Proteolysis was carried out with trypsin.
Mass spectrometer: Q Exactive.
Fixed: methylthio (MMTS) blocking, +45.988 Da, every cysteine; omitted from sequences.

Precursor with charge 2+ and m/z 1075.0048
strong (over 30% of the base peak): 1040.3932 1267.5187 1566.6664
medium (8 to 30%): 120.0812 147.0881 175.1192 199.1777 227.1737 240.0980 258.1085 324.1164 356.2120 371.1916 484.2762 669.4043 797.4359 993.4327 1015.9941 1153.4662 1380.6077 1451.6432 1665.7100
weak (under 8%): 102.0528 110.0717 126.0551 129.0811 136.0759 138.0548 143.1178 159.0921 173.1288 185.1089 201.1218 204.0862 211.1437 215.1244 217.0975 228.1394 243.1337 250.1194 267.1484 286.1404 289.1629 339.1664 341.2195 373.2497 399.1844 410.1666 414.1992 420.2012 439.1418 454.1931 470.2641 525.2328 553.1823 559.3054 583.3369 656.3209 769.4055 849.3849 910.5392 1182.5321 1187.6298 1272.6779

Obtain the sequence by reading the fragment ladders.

The precursor, m/z 1075.0048 with charge state 2+, has neutral mass 2147.995 Da.

y series, read from the C-terminus, starting from water plus a proton (19.018):
y1 175.1192: +156.1014 = R
y2 324.1164: +148.9972 = C(+45.99)
y3 439.1418: +115.0254 = D
y4 553.1823: +114.0405 = N
y ion 1040.3932: +487.2109 = a gap that this step does not resolve
y ion 1153.4662: +113.0730 = L/I
y ion 1267.5187: +114.0525 = N
y ion 1380.6077: +113.0890 = L/I
y ion 1451.6432: +71.0355 = A
y ion 1566.6664: +115.0232 = D
Last y -> MH+ (whole peptide): 582.34 = a gap that this step does not resolve

b ions: N-terminus first, starting mass one proton (1.007):
b2 227.1737: +226.1664 = tentatively L/I + L/I
b3 356.2120: +129.0383 = E
b4 484.2762: +128.0642 = Q
b5 583.3369: +99.0607 = V
b ion 769.4055: +186.0686 = a gap that could be W, or A + D, or E + G

So far the sequence reads <226.1664>EQVDALNL<487.2109>NDCR, with masses in place of the unread parts. Mass does not tell L from I, so L stands for either.

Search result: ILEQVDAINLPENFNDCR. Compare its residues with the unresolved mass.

IL weighs 226.168, for the gap of 226.1664.
PENF weighs 487.207, for the gap of 487.2109.
Calculated mass 2147.998 Da; observed 2147.995 Da.

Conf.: very strong
Marked peaks: y8 (1040.3932); y10 (1267.5187); y13 (1566.6664); y2 (324.1164); y11 (1380.6077); b2 (227.1737); y12 (1451.6432); y1 (175.1192); y14 (1665.7100); y9 (1153.4662); immonium F (120.0812); a2 (199.1777); internal EQ-H2O (240.0980); internal EQ (258.1085); internal LEQ (371.1916); b4 (484.2762); b3 (356.2120); internal LE (243.1337); b7 (769.4055); internal VDA (286.1404); y4 (553.1823); b5 (583.3369); internal QVDA (414.1992); y3 (439.1418); internal INL (341.2195); internal LP (211.1437)